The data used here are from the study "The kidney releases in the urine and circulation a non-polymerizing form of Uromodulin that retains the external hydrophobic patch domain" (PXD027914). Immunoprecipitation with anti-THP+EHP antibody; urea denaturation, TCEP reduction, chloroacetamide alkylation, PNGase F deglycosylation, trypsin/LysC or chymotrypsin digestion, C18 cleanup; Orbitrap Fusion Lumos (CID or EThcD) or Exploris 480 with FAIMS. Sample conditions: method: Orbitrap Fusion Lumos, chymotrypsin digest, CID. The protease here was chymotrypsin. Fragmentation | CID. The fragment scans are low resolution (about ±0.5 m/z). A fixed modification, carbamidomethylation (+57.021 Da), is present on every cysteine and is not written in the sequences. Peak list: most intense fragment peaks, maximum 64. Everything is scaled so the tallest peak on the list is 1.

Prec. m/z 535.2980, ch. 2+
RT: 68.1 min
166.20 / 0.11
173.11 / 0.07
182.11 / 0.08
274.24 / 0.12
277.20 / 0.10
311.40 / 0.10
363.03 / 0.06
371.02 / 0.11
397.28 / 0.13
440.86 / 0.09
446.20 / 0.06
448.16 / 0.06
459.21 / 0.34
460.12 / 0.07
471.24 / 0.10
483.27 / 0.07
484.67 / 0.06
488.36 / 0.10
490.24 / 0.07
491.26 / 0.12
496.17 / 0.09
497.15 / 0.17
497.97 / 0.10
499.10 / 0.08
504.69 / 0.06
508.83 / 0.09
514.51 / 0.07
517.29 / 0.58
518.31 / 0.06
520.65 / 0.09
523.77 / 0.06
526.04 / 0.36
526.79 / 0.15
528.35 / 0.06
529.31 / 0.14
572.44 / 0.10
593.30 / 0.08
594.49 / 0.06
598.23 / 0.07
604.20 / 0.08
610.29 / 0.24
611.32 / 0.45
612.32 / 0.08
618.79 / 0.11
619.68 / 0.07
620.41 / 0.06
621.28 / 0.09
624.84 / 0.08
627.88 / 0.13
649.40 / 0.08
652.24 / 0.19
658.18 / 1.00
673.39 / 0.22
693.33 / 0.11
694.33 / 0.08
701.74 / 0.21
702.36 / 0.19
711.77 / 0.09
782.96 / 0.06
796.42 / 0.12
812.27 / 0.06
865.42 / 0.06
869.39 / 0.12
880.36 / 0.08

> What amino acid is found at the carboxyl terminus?
It is serine (S).

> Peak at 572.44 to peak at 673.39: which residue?
Gap of 100.95 observed, consistent with residue mass 101.05 for threonine (T).

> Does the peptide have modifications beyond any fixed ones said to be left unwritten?
None.

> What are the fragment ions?
a2 (173.11); y3 (274.24); b4 (397.28); y5 (459.21); y5 iso1 (460.12); parent-H2O²⁺ (526.04); y6 (572.44); b6-H2O (593.30); b6 (611.32); b6 iso1 (612.32); y7 (673.39); b8 (796.42); y9 (869.39)

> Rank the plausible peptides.
#1 SLPVTLGQPAS (99%)

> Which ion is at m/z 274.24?
m/z 274.24 corresponds to y3, i.e. the last 3 residues (PAS), charge 1+.

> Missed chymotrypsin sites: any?
No cut occurred after L6, so the count is 1.

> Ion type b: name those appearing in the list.
b4, b6 and b8.

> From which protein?
Immunoglobulin kappa variable 2D-30 (IGKV2D-30, A0A075B6S6), residues 30 to 40 (shared; other genes: 1).